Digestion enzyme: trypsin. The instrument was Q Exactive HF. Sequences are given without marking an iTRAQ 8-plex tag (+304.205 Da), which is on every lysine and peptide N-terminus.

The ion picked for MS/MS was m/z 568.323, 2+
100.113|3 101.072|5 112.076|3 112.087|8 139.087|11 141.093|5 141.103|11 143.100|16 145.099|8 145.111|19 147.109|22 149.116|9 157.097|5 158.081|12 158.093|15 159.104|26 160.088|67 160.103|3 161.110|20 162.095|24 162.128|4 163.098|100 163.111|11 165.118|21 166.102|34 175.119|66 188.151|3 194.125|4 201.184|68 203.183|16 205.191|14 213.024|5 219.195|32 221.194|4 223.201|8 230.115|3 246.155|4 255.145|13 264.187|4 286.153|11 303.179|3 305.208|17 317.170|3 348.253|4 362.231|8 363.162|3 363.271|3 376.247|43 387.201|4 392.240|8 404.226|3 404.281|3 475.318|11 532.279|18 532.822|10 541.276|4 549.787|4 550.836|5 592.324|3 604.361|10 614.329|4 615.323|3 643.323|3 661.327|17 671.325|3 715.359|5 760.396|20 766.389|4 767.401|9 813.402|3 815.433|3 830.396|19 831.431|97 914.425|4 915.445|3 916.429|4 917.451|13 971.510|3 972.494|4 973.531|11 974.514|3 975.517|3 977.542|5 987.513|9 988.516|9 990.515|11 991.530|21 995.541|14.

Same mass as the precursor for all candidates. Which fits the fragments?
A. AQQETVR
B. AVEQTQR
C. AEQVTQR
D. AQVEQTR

Option B, AVEQTQR. Count of matched b and y ions: 3 for A, 9 for B, 5 for C and 4 for D.

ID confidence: 99%
Fragment annotation:
| m/z | ion |
|---|---|
| 175.12 | y1+ |
| 376.25 | b1+ |
| 760.40 | y6+ |
| 532.28 | y4+ |
| 661.33 | y5+ |
| 158.09 | y1-NH3+ |
| 286.15 | y2-NH3+ |
| 475.32 | b2+ |
| 604.36 | b3+ |
| 112.09 | Imm-R-NH3 |
| 101.07 | Imm-Q |
| 387.20 | y3-NH3+ |
| 348.25 | a1+ |
| 404.23 | y3+ |
| 643.32 | y5-H2O+ |
| 303.18 | y2+ |